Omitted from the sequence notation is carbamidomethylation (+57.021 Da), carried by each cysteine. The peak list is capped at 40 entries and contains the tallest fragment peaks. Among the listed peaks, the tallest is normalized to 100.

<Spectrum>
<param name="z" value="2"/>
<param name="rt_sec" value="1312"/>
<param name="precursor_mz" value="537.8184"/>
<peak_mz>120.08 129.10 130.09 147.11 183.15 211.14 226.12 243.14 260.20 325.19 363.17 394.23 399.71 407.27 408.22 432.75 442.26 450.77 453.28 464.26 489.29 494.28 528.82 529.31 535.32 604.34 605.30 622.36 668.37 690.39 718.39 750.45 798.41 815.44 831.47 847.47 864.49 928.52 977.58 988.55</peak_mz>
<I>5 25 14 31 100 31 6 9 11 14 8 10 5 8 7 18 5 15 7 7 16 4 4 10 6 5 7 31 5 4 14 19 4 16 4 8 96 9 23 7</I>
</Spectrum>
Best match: PINKSQFIK
Confidence: 99%
Modifications: none
Theoretical neutral mass: 1073.6233 Da
Precursor error: -1.0 ppm
Explained intensity: 85%
Cleavages seen: 8 of 8
Precursor neutral mass: 1073.622 Da
Order taken from the database: none
Marked peaks:
147.11	y1
260.20	y2
407.27	y3
535.32	y4
622.36	y5
750.45	y6
864.49	y7
432.75	y7²⁺
977.58	y8
489.29	y8²⁺
211.14	b2
325.19	b3
453.28	b4
668.37	b6
815.44	b7
408.22	b7²⁺
928.52	b8
129.10	y1-H2O
130.09	y1-NH3
604.34	y5-H2O
847.47	y7-NH3
798.41	b7-NH3
399.71	b7-NH3²⁺
183.15	a2
243.14	internal-NK
363.17	internal-SQF
120.08	imm F

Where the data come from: Recorded for this sample: run type: standard. Dissociation method: HCD. These are synthetic peptides, not a digest.